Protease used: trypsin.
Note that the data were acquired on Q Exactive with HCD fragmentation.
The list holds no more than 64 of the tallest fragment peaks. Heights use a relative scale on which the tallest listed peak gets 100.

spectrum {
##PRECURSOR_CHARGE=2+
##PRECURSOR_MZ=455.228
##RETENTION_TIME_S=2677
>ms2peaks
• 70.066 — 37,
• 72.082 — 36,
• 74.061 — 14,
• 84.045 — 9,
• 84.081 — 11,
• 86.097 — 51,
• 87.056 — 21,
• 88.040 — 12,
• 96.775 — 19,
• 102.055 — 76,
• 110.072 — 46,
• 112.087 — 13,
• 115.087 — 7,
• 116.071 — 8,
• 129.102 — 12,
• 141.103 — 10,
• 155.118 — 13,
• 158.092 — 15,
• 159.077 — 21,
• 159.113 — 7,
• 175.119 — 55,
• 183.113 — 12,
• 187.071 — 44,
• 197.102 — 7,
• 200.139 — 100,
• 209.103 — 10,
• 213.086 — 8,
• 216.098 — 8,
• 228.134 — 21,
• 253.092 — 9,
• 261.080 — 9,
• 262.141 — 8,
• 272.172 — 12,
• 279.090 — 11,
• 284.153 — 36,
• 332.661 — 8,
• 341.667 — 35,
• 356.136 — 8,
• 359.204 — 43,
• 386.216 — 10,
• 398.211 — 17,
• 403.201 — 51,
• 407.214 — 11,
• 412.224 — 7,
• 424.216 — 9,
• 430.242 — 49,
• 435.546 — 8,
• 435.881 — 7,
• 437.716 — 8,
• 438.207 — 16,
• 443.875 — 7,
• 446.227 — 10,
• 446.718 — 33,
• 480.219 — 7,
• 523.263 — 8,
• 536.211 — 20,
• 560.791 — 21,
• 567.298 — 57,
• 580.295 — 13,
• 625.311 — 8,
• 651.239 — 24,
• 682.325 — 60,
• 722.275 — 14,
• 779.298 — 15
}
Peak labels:
- y1 +R, 175.12
- y3 +PS, 359.20
- y4 +A, 430.24
- y5 +H, 567.30
- y5²⁺, 284.15
- y6 +D, 682.33
- y6²⁺, 341.67
- y7²⁺ +I, 398.21
- b2 +NI, 228.13
- b4 +DH, 480.22
- y1-NH3, 158.09
- y4-H2O, 412.22
- y6-H2O²⁺, 332.66
- a1, 87.06
- a2, 200.14
- prec-H2O²⁺, 446.23
- prec-NH3²⁺, 446.72
- int(HA), 209.10
- int(DH), 253.09
- immonium P, 70.07
- immonium L/I, 86.10
- immonium D, 88.04
- immonium H, 110.07
- immonium R-NH3, 112.09
Call: NIDHAPSR [90%]
Mods: none | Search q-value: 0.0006 | Measured neutral mass: 908.441 Da | Peptide ends: one end was not made by the enzyme | Residues the ladder does not order: P6-S7